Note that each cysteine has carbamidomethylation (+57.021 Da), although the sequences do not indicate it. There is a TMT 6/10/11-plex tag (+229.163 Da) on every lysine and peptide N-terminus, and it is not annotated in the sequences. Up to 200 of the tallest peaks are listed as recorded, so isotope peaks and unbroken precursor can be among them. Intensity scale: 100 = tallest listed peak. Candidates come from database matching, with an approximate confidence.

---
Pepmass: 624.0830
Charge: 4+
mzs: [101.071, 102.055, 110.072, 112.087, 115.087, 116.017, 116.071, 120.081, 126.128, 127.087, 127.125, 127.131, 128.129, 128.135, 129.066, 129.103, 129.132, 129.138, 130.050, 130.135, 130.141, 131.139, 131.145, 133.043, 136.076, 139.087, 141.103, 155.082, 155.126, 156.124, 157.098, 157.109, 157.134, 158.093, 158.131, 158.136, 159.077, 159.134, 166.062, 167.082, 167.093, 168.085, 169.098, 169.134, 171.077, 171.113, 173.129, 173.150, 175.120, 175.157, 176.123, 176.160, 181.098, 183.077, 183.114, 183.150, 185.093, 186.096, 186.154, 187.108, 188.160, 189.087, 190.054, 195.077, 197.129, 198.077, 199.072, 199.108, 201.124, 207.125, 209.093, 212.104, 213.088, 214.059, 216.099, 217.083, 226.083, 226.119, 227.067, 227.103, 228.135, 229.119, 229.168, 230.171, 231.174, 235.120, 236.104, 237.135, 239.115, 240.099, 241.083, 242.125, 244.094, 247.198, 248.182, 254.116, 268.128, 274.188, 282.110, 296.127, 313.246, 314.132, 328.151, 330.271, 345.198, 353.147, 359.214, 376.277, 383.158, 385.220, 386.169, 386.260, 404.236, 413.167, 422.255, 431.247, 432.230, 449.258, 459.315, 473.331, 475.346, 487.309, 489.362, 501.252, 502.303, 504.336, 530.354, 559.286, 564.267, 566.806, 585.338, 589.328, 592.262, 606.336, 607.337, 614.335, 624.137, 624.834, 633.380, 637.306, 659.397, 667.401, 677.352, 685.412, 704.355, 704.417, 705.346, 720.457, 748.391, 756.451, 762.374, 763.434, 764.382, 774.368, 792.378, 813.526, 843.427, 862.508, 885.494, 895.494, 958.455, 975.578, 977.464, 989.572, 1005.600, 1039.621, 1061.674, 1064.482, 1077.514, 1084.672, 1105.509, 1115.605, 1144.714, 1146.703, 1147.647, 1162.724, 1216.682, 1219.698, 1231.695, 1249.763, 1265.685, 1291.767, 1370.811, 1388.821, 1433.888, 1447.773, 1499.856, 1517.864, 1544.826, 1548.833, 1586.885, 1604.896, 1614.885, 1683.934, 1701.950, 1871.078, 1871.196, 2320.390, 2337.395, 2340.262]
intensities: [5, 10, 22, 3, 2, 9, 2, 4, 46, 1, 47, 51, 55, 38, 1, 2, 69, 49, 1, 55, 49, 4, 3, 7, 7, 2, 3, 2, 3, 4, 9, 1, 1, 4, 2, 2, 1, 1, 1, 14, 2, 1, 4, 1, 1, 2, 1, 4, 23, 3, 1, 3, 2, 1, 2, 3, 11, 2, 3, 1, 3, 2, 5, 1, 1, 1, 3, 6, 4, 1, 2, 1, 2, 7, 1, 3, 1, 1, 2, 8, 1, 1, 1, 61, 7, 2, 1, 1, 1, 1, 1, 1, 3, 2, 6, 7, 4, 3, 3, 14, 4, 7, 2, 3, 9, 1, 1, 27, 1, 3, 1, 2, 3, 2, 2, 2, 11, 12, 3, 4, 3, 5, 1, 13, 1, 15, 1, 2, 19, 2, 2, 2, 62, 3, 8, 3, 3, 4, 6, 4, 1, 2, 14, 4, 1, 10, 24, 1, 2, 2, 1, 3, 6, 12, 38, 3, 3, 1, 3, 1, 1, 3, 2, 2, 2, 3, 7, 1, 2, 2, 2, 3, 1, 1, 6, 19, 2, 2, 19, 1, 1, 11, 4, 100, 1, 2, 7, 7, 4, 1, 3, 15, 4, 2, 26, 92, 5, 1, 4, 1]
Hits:
  DSCISPSEPETKAEQK - firm, 99%
PTMs: only the fixed ones | Mass error: -0.3 ppm | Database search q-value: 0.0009 | Protein's organism: Homo sapiens | Neutral mass: 2492.303 Da
Ion assignments: y1 at 376.277 | y2 at 504.336 | y3 at 633.380 | y4 at 704.417 | y5 at 1061.674 | y6 at 1162.724 | y7 at 1291.767 | y8 at 1388.821 | y9 at 1517.864 | y10 at 1604.896 | y11 at 1701.950 | b1 at 345.198 | b2 at 432.230 | b3 at 592.262 | b4 at 705.346 | b5 at 792.378 | b8 at 1105.509 | y2-17 at 487.309 | y6-18 at 1144.714 | y8-18 at 1370.811 | y9-18 at 1499.856 | y10-18 at 1586.885 | y11-18 at 1683.934 | b5-18 at 774.368 | b7-18 at 958.455 | a2 at 404.236 | a3 at 564.267 | a4 at 677.352 | a5 at 764.382 | a8 at 1077.514 | SP-28 internal at 157.098 | SP-18 internal at 167.082 | IS-28 internal at 173.129 | IS-18 internal at 183.114 | SP internal at 185.093 | SE-28 internal at 189.087 | SE-18 internal at 199.072 | EP-28 internal at 199.108 | IS internal at 201.124 | EP-18 internal at 209.093 | SE internal at 217.083 | EP internal at 227.103 | PET internal at 328.151 | TK internal at 459.315 | TKA internal at 530.354 | ETKA internal at 659.397 | PETK internal at 685.412 | PETKA internal at 756.451 | PETKAE internal at 885.494 | imm Q at 101.071 | imm E at 102.055 | imm C(cam) at 133.043 | intact tag at 230.171 | tag reporter at 126.128 | tag reporter at 127.125 | tag reporter at 127.131 | tag reporter at 128.129 | tag reporter at 128.135 | tag reporter at 129.132 | tag reporter at 129.138 | tag reporter at 130.135 | tag reporter at 130.141 | tag reporter at 131.139 | tag reporter at 131.145 | SP-18 internal iso1 at 168.085 | SP internal iso1 at 186.096 | intact tag iso1 at 231.174

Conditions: The origin of the sample is Homo sapiens. The sample: strain: iPSC line with NKX2-1 GFP and SFTPC tdTomato reporters; material: iPSC-derived alveolar epithelial type 2 cells; genotype: doxycycline-inducible KRAS G12D in AAVS1; extract: whole proteome; tmt mix: doxycycline vs vehicle. Protein digestion was performed with trypsin. Which instrument? Q Exactive HF-X. Fragment m/z values are singly charged equivalents where a charge could be assigned, and as recorded otherwise.